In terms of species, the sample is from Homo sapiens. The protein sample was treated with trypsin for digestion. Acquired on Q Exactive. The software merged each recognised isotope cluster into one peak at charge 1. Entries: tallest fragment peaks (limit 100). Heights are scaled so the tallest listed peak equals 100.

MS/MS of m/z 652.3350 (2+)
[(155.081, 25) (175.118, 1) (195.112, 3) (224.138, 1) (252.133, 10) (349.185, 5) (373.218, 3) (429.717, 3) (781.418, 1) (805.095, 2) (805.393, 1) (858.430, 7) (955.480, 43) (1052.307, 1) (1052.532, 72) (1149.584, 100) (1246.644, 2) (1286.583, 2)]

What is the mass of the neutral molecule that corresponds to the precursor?
(m/z − 1.00728) × 2 = 1302.655 Da.

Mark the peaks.
155.08	b2
175.12	y1
195.11	PP internal
224.14	a3
252.13	b3
349.19	b4
373.22	y3
429.72	y8 2+
858.43	y8
955.48	y9
1052.53	y10
1149.58	y11
1246.64	y12

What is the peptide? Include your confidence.
1. GPPPPPTASEPTR, near certain

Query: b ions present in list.
b2, b3 and b4.

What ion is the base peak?
Identity of m/z 1149.584: y11 - the last 11 residues (PPPPTASEPTR), charge 1+.

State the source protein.
Transcription elongation regulator 1 (TCERG1, O14776), residues 1082 to 1094.

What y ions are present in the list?
y1, y3, y8, y9, y10, y11 and y12.